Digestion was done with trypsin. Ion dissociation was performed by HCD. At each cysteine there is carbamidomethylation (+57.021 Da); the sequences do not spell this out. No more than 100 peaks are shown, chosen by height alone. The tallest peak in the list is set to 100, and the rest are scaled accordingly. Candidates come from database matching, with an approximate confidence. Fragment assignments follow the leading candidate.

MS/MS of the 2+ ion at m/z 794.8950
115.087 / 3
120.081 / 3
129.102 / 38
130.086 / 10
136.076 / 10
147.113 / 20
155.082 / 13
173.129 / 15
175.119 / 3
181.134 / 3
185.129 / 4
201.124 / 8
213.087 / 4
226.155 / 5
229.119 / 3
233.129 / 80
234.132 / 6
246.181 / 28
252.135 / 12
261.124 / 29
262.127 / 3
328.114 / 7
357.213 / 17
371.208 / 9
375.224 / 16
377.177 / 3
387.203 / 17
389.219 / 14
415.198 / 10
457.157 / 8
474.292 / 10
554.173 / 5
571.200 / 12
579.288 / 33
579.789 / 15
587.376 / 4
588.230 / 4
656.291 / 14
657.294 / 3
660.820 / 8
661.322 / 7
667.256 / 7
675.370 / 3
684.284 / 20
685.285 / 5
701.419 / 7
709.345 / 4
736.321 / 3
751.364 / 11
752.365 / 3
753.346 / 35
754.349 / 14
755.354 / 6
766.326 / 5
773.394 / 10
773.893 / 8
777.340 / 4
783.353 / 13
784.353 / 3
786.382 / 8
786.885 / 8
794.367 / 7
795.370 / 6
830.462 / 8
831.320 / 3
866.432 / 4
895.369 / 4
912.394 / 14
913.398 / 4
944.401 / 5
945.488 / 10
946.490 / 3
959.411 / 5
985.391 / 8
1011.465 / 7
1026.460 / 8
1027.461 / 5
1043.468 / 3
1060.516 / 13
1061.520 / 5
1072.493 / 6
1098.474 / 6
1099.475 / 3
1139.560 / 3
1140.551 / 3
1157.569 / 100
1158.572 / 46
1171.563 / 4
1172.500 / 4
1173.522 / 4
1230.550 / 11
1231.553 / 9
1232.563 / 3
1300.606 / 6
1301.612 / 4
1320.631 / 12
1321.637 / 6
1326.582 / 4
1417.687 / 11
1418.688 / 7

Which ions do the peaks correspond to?
129.102 is y1-H2O; 130.086 is y1-NH3; 136.076 is imm(Y); 147.113 is y1; 201.124 is int VE-CO; 213.087 is int PD; 229.119 is int VE; 233.129 is int PY-CO; 234.132 is int PY-CO isotope; 246.181 is y2; 252.135 is b2-NH3; 261.124 is int PY; 262.127 is int PY isotope; 328.114 is int PDD; 357.213 is y3-H2O; 375.224 is y3; 415.198 is b3-NH3; 457.157 is int PDDE; 474.292 is y4; 571.200 is int PDDEN; 579.288 is y10 2+; 579.789 is y10 2+ isotope; 587.376 is y5; 588.230 is int PYPDD; 660.820 is y11 2+; 661.322 is y11 2+ isotope; 684.284 is int PDDENL; 685.285 is int PDDENL isotope; 701.419 is y6; 709.345 is y12 2+; 786.382 is parent-NH3 2+; 786.885 is parent-NH3 2+ isotope; 830.462 is y7; 945.488 is y8; 946.490 is y8 isotope; 985.391 is b8-NH3; 1060.516 is y9; 1061.520 is y9 isotope; 1098.474 is b9-NH3; 1099.475 is b9-NH3 isotope; 1139.560 is y10-H2O; 1140.551 is y10-NH3; 1157.569 is y10; 1158.572 is y10 isotope; 1320.631 is y11; 1321.637 is y11 isotope; 1326.582 is b11-NH3; 1417.687 is y12; 1418.688 is y12 isotope

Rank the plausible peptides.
{"(carb)-KPYPDDENLVEVK": "99%"}

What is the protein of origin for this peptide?
Puromycin-sensitive aminopeptidase-like protein (NPEPPSL1, A6NEC2), residues 222 to 234 (shared; other genes: 1).

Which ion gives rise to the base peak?
The signal at m/z 1157.569 is annotated y10: the last 10 residues (PDDENLVEVK), charge 1+.

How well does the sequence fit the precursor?
Computed m/z 794.8963, giving -1.6 ppm error.

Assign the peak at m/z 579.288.
At m/z 579.288: y10 2+, corresponding to the last 10 residues (PDDENLVEVK), charge 2+.